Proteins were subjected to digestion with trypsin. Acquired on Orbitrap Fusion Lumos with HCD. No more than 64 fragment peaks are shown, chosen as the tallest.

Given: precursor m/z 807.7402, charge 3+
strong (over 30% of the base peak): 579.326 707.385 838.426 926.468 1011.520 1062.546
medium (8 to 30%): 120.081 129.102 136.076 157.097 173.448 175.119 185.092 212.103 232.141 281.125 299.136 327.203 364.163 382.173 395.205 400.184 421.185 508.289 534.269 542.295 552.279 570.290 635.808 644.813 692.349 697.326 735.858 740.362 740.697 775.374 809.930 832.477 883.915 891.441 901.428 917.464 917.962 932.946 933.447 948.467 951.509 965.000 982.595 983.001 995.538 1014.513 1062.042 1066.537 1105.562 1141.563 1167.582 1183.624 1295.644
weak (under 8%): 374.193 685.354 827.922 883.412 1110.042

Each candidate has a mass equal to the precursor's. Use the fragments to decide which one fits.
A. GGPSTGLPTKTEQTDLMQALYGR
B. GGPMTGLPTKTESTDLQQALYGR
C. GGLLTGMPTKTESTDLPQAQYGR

A, sequence GGPSTGLPTKTEQTDLMQALYGR.

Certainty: 99%
Assigned peaks: y1 at 175.12; y2 at 232.14; y3 at 395.21; y4 at 508.29; y5 at 579.33; y6 at 707.39; y7 at 838.43; y8 at 951.51; y9 at 1066.54; y10 at 1167.58; y11 at 1295.64; y16++ at 926.47; y18++ at 1011.52; y19++ at 1062.04; y20++ at 1105.56; b3 at 212.10; b4 at 299.14; b5 at 400.18; b7 at 570.29; b15++ at 735.86; y16-H2O++ at 917.46; y16-NH3++ at 917.96; b4-H2O at 281.13; b5-H2O at 382.17; b7-H2O at 552.28; b19-H2O++ at 948.47; a7 at 542.30; internal-PS-CO at 157.10; internal-PS at 185.09; internal-PTK at 327.20; internal-PTKTEQ at 685.35; imm(Y) at 136.08; y19++ isotope at 1062.55